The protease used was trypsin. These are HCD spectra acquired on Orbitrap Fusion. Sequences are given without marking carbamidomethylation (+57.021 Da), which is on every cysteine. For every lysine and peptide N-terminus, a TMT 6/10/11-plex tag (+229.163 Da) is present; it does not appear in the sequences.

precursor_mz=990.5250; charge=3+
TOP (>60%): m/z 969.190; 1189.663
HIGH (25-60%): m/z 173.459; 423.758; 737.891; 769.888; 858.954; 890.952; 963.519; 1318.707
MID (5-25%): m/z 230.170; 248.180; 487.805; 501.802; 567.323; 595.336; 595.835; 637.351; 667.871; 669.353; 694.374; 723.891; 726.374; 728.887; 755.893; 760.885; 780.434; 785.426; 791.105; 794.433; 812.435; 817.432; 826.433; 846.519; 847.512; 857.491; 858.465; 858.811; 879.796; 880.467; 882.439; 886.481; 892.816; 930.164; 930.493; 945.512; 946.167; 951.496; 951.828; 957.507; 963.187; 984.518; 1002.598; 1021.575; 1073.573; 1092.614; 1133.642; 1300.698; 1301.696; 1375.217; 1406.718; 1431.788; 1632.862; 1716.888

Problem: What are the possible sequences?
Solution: SGKDGVMGM[+15.9949]NSIEPAKETTTNV
Confidence: confident, 99%

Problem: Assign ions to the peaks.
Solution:
mz,ion
1189.66,y_9
969.19,parent-64^3
423.76,b_4^2
890.95,b_13^2
1318.71,y_10
769.89,b_11^2
826.43,b_12^2
230.17,intact tag
595.84,b_8^2
726.37,b_10^2
567.32,b_7^2
501.80,b_6^2
984.52,parent-18^3
1002.60,b_6
595.34,y_9^2
1431.79,y_11
1021.58,y_7
760.89,b_11-18^2
1301.70,y_10-18+i
669.35,b_9^2
1133.64,b_7
1092.61,y_8
1300.70,y_10-18
1632.86,y_13
817.43,b_12-18^2
857.49,internal PAKETT
882.44,b_13-17^2

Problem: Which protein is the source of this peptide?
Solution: Solute carrier family 2, facilitated glucose transporter member 14 (SLC2A14, Q8TDB8), residues 499 to 520.

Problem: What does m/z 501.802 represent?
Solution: The ion observed at m/z 501.802 is b_6^2. It represents the first 6 residues (SGKDGV), charge 2+.

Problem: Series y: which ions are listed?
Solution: y7, y8, y9, y10, y11 and y13.